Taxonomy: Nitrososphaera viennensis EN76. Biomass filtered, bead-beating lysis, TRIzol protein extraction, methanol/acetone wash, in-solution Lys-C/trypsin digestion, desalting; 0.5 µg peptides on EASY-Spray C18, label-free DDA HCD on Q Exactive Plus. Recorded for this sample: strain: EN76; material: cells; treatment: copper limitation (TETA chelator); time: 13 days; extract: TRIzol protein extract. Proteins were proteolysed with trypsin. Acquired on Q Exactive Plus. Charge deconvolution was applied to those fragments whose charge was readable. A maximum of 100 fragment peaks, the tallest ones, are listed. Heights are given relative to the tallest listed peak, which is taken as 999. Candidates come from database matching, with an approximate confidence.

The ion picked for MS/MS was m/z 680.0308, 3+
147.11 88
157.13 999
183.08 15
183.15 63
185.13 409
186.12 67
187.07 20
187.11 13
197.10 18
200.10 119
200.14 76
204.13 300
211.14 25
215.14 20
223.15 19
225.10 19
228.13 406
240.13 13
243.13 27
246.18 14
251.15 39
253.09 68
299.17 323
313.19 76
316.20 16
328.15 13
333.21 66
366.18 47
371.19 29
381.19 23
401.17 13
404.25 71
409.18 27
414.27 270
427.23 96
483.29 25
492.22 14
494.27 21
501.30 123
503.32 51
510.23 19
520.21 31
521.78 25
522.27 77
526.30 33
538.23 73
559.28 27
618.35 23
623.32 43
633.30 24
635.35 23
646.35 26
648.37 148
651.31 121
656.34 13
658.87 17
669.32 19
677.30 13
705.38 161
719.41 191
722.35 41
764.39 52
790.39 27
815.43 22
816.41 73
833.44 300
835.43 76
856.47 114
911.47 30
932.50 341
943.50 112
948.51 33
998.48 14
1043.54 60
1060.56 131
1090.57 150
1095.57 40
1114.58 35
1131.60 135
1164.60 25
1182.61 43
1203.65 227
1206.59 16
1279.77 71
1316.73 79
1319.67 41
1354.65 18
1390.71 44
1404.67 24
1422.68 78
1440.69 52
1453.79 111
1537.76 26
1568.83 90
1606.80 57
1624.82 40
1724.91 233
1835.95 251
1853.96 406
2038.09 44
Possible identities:
1) AIEGVDHIIFSHAFSPIGK, 99%
Modifications: none
Elemental formula: C95H144N24O26
Explained intensity: 59%
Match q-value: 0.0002
Source protein: Luciferase-like monooxygenase family protein (NVIE_023720, A0A060HU45)
Organism: Nitrososphaera viennensis
Precursor neutral mass: 2037.071 Da
Assignments: y1 at 147.11, a2 at 157.13, internal PI-CO at 183.15, b2 at 185.13, y2-H2O at 186.12, internal EG at 187.07, y2-NH3 at 187.11, internal SH-CO at 197.10, y2 at 204.13, internal PI at 211.14, internal IE-CO at 215.14, internal HI-CO at 223.15, internal SH at 225.10, internal IE at 243.13, internal HI at 251.15, internal DH at 253.09, internal DHI at 366.18, b4 at 371.19, internal EGVD at 401.17, internal GVDH at 409.18, y4 at 414.27, y5-H2O at 483.29, y5 at 501.30, y6 at 648.37, y12++ at 658.87, y7 at 719.41, b7 at 722.35, b8 at 835.43, y8 at 856.47, y9 at 943.50, b9 at 948.51, y10 at 1090.57, b10 at 1095.57, b11-H2O at 1164.60, b11 at 1182.61, y11 at 1203.65, y12 at 1316.73, b12 at 1319.67, b13 at 1390.71, y13 at 1453.79, y14 at 1568.83, b15-H2O at 1606.80, b15 at 1624.82, y16 at 1724.91, y17-H2O at 1835.95, y17 at 1853.96, parent at 2038.09